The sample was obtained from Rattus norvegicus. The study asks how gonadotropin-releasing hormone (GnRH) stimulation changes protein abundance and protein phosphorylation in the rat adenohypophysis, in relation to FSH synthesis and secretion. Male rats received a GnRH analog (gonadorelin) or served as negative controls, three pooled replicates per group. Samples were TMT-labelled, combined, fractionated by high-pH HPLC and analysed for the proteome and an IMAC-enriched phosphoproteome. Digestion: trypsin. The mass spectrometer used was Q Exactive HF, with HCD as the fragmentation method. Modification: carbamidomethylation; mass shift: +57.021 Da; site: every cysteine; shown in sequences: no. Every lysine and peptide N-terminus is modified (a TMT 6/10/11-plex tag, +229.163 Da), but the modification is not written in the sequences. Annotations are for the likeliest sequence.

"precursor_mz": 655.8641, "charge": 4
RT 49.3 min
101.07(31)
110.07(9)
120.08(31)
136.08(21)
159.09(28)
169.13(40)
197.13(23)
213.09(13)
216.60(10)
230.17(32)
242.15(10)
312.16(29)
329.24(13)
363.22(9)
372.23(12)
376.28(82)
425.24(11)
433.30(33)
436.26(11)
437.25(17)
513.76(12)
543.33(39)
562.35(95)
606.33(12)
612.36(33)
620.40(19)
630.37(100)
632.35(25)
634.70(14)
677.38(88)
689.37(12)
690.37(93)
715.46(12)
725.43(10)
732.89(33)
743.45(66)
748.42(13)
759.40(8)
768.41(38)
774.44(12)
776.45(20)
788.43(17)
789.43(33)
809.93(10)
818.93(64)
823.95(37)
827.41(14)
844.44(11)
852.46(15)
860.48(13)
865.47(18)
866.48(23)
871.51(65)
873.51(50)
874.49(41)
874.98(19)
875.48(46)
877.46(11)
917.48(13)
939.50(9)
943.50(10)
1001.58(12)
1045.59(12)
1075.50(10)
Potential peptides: no peptide assigned